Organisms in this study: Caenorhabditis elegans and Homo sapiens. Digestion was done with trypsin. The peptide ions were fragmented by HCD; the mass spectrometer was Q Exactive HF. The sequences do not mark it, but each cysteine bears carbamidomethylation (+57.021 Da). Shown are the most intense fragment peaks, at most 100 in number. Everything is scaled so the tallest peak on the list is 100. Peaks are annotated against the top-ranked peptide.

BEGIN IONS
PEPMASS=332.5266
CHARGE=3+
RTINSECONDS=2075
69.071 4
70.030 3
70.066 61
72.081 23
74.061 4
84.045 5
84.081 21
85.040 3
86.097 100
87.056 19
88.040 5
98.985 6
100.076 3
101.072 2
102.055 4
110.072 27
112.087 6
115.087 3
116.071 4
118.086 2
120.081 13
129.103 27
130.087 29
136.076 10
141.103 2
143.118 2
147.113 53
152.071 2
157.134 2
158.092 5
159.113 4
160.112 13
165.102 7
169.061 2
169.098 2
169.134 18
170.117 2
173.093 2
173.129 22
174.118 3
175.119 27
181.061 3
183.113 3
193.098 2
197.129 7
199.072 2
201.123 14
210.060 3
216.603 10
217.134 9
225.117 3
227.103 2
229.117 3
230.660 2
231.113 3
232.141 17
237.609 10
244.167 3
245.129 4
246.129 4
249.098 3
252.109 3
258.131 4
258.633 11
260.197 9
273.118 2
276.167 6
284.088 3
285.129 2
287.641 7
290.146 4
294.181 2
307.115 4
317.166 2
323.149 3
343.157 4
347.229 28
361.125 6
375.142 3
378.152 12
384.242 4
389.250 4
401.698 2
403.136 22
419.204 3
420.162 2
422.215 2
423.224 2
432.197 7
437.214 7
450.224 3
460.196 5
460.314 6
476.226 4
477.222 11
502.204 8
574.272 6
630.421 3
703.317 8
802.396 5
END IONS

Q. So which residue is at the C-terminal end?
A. Lysine, written K.

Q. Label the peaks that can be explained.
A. 147.113: y1; 74.061: y1^2; 260.197: y2; 347.229: y3; 174.118: y3^2; 460.314: y4; 230.660: y4^2; 630.421: y6; 384.242: y7^2; 129.103: y1-18; 130.087: y1-17; 420.162: b5-17; 87.056: a1; 252.109: internal GGH; 323.149: internal GGHA; 72.081: Imm-V; 84.081: Imm-K-17; 86.097: Imm-L/I; 110.072: Imm-H

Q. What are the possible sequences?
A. NGGHAVISIK
Confidence in the match: 0.99

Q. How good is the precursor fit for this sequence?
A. With a calculated m/z of 332.5259, the error comes to +2.0 ppm.